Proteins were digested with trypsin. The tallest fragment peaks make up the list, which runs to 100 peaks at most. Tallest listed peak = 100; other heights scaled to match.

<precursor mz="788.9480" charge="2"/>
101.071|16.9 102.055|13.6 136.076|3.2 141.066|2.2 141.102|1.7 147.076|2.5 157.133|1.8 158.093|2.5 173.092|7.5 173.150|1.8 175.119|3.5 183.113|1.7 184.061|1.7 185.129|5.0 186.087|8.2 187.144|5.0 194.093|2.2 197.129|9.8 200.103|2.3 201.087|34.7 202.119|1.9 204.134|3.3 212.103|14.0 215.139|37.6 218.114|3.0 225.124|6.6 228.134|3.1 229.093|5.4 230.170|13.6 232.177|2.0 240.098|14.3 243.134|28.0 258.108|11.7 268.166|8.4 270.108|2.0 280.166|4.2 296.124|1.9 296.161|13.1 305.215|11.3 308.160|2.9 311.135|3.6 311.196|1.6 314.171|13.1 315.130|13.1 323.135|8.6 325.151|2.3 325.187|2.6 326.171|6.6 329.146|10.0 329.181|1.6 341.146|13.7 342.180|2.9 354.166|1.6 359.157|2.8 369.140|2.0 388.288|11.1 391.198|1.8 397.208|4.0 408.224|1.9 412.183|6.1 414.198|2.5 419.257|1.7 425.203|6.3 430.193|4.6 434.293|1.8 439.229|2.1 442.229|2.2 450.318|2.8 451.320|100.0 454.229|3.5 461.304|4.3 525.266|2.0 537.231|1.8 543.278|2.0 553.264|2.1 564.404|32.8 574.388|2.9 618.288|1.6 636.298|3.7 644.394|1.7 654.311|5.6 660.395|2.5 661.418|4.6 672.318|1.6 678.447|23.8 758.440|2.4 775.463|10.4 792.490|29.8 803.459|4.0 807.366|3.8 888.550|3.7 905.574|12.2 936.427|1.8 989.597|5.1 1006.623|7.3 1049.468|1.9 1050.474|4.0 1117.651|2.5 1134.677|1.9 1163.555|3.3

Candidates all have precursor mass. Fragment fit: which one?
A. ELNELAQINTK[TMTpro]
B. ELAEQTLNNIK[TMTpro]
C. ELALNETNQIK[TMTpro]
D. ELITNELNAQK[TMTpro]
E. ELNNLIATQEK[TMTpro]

Select B (ELAEQTLNNIK[TMTpro]). In terms of matched b and y ions, the counts are 2 for A, 10 for B, 4 for C, 2 for D and 2 for E.

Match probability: 99%
Assignments: 101.071 -> Q immonium | 102.055 -> a1 | 157.133 -> int LA-CO | 173.092 -> int AE-CO | 185.129 -> int LA | 201.087 -> int AE | 215.139 -> a2 | 225.124 -> b2-H2O | 228.134 -> int LN | 229.093 -> int NN | 240.098 -> int EQ-H2O | 243.134 -> b2 | 258.108 -> int EQ | 296.161 -> b3-H2O | 305.215 -> intact tag | 311.135 -> int AEQ-H2O | 314.171 -> b3 | 329.146 -> int AEQ | 329.181 -> int TLN | 341.146 -> int EQT-H2O | 342.180 -> int LNN | 359.157 -> int EQT | 425.203 -> b4-H2O | 430.193 -> int AEQT | 434.293 -> y1-NH3 | 442.229 -> int LAEQ | 451.320 -> y1 | 553.264 -> b5-H2O | 564.404 -> y2 | 654.311 -> b6-H2O | 661.418 -> y3-NH3 | 672.318 -> b6 | 678.447 -> y3 | 775.463 -> y4-NH3 | 792.490 -> y4 | 888.550 -> y5-NH3 | 905.574 -> y5 | 989.597 -> y6-NH3 | 1006.623 -> y6 | 1117.651 -> y7-NH3 | 1134.677 -> y7